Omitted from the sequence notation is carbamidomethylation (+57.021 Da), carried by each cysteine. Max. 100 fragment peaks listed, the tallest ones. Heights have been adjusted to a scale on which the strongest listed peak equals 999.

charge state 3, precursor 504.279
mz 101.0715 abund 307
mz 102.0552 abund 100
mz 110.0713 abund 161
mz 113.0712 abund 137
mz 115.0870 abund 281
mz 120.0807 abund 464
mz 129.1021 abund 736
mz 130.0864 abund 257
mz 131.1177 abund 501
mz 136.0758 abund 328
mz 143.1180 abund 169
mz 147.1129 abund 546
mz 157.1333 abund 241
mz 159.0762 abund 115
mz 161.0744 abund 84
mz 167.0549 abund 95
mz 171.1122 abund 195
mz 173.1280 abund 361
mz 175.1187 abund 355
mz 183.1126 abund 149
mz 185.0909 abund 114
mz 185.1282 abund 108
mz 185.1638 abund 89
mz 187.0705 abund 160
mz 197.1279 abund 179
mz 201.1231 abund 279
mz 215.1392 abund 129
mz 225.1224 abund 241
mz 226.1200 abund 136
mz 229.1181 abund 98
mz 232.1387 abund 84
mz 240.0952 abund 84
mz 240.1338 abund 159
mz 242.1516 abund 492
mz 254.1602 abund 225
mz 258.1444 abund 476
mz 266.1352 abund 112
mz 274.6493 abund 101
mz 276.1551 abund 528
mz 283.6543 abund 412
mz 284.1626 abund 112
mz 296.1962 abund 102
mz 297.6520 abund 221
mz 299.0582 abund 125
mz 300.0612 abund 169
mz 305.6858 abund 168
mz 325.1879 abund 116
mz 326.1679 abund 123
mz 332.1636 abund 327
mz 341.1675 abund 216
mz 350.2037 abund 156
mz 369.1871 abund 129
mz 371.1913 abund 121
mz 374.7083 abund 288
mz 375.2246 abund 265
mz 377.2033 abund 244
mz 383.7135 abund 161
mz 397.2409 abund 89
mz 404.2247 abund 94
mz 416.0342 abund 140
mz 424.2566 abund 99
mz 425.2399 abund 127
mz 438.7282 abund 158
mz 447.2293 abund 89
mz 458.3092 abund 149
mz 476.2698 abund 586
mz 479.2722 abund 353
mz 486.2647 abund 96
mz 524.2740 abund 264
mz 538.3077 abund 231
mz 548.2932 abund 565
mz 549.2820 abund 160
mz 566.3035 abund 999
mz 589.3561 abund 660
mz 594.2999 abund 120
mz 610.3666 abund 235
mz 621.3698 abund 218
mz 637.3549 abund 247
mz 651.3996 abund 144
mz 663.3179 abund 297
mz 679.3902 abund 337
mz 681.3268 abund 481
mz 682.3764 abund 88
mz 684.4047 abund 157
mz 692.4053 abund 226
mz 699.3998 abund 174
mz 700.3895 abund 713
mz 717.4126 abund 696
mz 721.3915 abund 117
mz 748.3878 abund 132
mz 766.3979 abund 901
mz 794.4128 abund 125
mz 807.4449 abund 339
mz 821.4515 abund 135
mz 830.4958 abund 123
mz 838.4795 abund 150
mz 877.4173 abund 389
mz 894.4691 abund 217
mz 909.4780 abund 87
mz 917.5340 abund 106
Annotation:
- y1 +K, 147.11
- y2 +E, 276.16
- y3 +V, 375.22
- y4 +T, 476.27
- y5 +L, 589.36
- y6 +Q, 717.41
- y7 +L, 830.50
- y8 +S, 917.53
- b3 +DPR, 369.19
- b5 +PQ, 594.30
- b5^2, 297.65
- b6 +S, 681.33
- b6^2, 341.17
- b7 +L, 794.41
- y1-H2O, 129.10
- y1-NH3, 130.09
- y2-H2O, 258.14
- y6-H2O, 699.40
- y6-NH3, 700.39
- y6-H2O^2, 350.20
- b6-H2O, 663.32
- b6-H2O^2, 332.16
- a2, 185.09
- a5, 566.30
- int. PRPQ, 479.27
- int. PRPQSL, 679.39
- Q immonium, 101.07
- E immonium, 102.06
Suggested sequence: DPRPQSLQLTVEK, confident, 99%
Modifications: none | Molecular formula: C65H111N19O22 | Matched intensity: 41% | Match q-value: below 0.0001

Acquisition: Species sampled: Mus musculus. Conditions of this sample: genotype: wild type; material: skeletal muscle; extract: integral membrane fraction (carbonate-extracted); time: adult. Protease: trypsin.